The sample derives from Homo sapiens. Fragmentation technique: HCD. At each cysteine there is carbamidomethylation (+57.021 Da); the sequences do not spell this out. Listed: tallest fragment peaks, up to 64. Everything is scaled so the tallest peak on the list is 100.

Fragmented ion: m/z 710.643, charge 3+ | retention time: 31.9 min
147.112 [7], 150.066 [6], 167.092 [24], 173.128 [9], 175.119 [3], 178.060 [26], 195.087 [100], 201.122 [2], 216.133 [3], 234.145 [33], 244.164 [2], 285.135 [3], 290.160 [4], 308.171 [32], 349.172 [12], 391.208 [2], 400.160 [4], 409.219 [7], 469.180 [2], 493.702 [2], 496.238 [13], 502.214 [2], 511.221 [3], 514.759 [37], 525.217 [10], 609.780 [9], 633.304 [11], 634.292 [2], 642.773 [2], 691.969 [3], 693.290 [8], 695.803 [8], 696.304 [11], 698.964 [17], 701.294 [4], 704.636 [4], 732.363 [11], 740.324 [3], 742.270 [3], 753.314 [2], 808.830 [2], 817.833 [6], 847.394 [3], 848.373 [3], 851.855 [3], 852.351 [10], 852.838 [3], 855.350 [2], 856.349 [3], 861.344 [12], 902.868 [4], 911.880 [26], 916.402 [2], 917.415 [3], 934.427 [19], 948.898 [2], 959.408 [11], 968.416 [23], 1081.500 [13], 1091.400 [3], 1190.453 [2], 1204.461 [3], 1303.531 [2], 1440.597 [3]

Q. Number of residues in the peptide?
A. Length: 19 residues.

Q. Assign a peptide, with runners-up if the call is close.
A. GHLTSEDGDHFSDVHFDSK (confident, 99%)

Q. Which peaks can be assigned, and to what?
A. 147.112 is y1; 234.145 is y2; 349.172 is y3; 496.238 is y4; 633.304 is y5; 732.363 is y6; 847.394 is y7; 934.427 is y8; 1081.500 is y9; 609.780 is y10^2; 695.803 is y12^2; 753.314 is y13^2; 861.344 is y15^2; 911.880 is y16^2; 968.416 is y17^2; 195.087 is b2; 308.171 is b3; 409.219 is b4; 740.324 is b7; 525.217 is b10^2; 817.833 is b15^2; 948.898 is b17^2; 216.133 is y2-H2O; 916.402 is y8-H2O; 852.351 is y15-H2O^2; 852.838 is y15-NH3^2; 902.868 is y16-H2O^2; 959.408 is y17-H2O^2; 290.160 is b3-H2O; 391.208 is b4-H2O; 808.830 is b15-H2O^2; 167.092 is a2; 704.636 is prec-H2O^3; 285.135 is int(HF); 400.160 is int(DHF); 696.304 is y12^2 13C